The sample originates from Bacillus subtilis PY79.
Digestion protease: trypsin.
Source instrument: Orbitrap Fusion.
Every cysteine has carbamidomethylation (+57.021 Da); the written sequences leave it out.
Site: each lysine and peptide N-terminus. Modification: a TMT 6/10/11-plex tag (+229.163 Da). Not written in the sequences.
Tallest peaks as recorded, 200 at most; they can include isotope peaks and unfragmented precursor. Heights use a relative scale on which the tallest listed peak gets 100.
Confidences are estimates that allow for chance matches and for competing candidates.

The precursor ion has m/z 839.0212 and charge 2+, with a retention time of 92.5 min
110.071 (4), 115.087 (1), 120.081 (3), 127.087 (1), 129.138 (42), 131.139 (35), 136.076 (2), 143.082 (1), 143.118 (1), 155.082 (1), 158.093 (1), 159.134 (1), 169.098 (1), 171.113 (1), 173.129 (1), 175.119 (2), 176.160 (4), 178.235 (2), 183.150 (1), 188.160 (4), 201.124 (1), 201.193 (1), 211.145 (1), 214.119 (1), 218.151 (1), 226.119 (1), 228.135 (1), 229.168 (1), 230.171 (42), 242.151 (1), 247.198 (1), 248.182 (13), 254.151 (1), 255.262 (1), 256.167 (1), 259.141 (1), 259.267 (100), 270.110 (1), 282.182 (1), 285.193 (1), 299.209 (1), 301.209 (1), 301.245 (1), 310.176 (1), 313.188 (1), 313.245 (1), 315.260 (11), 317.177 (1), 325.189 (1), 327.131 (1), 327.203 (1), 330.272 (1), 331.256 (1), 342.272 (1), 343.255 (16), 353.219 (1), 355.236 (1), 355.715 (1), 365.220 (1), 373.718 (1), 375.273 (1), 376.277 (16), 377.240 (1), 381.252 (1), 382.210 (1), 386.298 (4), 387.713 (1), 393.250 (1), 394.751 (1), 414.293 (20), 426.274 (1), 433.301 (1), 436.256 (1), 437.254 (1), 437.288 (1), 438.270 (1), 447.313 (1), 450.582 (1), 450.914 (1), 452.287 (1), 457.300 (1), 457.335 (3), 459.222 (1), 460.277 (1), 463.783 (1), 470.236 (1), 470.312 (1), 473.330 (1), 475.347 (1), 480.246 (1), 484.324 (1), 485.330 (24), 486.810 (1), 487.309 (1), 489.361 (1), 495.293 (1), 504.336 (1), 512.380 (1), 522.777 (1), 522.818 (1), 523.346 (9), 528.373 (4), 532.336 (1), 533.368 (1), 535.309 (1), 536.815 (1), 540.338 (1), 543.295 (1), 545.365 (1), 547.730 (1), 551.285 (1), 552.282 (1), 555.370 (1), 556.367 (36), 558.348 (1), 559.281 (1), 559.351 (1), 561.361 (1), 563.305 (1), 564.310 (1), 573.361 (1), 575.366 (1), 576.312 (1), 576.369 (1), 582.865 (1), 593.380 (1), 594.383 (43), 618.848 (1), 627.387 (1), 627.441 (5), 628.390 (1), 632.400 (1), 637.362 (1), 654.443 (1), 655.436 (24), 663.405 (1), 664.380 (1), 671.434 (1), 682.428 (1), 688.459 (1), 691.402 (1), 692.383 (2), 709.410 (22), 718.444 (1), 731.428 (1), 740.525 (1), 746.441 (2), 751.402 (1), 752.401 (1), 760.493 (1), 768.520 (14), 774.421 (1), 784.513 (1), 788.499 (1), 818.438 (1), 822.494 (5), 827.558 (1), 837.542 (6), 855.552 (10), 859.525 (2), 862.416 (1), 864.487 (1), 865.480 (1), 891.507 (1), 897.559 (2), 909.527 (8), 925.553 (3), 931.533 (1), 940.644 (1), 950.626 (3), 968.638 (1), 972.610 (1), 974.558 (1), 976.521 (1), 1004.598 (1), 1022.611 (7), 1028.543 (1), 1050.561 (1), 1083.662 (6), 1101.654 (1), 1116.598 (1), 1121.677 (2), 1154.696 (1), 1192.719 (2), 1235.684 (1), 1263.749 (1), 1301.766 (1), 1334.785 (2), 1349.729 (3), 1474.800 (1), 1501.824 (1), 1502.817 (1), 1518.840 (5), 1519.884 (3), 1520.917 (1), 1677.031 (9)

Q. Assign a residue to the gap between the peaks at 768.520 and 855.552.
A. Subtraction gives 87.032, which matches the residue mass of serine (S) (87.032).

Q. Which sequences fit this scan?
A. LAAAVLSIN[Deamidated]AFK [very strong, 99%]

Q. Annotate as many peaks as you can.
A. internal AA-CO at 115.09, Imm-F at 120.08, reporter ion at 129.14, reporter ion at 131.14, internal AA at 143.08, internal AV-CO at 143.12, internal AV at 171.11, internal LS-CO at 173.13, internal LS at 201.12, internal AAA at 214.12, tag ion at 230.17, internal AAV at 242.15, internal AAAV at 313.19, a1 at 315.26, b1 at 343.26, internal AAVL at 355.24, y1 at 376.28, a2 at 386.30, b2 at 414.29, a3 at 457.34, b3 at 485.33, y2 at 523.35, a4 at 528.37, b4 at 556.37, y3-H2O at 576.37, y3 at 594.38, a5 at 627.44, b5 at 655.44, y4-H2O at 691.40, y4-NH3 at 692.38, y4 at 709.41, a6 at 740.53, b6 at 768.52, y5 at 822.49, a7 at 827.56, b7 at 855.55, y6 at 909.53, a8 at 940.64, b8-H2O at 950.63, b8 at 968.64, y7-H2O at 1004.60, y7 at 1022.61, b9 at 1083.66, y8 at 1121.68, b10 at 1154.70, y9 at 1192.72, y10 at 1263.75, b11 at 1301.77, y11 at 1334.79, precursor at 1677.03